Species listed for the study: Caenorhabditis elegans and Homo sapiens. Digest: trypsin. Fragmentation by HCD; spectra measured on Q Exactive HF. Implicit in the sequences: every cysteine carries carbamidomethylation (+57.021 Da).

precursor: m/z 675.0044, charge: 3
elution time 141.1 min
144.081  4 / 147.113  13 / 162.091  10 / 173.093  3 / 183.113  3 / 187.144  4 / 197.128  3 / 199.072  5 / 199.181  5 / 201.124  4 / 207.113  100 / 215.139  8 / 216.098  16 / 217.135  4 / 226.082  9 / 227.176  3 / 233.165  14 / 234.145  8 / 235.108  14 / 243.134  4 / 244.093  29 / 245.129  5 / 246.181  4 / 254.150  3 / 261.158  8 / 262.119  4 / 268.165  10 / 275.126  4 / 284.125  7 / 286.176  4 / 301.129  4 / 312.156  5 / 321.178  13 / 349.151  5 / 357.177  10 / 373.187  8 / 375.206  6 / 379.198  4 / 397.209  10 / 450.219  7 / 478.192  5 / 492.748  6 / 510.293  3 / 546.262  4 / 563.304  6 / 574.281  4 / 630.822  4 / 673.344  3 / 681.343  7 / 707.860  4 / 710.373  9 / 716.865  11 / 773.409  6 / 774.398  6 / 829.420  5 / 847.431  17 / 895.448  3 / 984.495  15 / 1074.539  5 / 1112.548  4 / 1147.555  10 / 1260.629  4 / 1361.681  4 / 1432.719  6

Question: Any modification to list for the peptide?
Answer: No, there is none to report.

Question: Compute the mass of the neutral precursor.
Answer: 2021.991 Da. Working: subtract the proton mass 1.00728 from the m/z, then multiply by 3.

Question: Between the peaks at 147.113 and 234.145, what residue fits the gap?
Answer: Taking the difference yields 87.032, in agreement with serine (S), residue mass 87.032.

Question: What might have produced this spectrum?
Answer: SFNEIATLYHHFLESSK (confident)

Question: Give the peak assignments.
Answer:
  147.113 y1
  173.093 internal AT
  187.144 internal TL-28
  197.128 internal TL-18
  207.113 a2
  215.139 internal TL
  216.098 internal NE-28
  226.082 internal NE-18
  233.165 internal FL-28
  234.145 y2
  235.108 b2
  243.134 internal EI
  244.093 internal NE
  261.158 internal FL
  262.119 internal FN
  268.165 internal IAT-18
  275.126 internal HH
  286.176 internal IAT
  301.129 internal YH
  321.178 y3
  349.151 b3
  357.177 internal NEI
  450.219 y4
  478.192 b4
  492.748 y8^2+
  563.304 y5
  574.281 y9^2+
  630.822 y10^2+
  681.343 y11^2+
  707.860 y12-18^2+
  710.373 y6
  716.865 y12^2+
  773.409 y13^2+
  829.420 y7-18
  847.431 y7
  984.495 y8
  1147.555 y9
  1260.629 y10
  1361.681 y11
  1432.719 y12

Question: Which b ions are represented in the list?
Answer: b2, b3 and b4.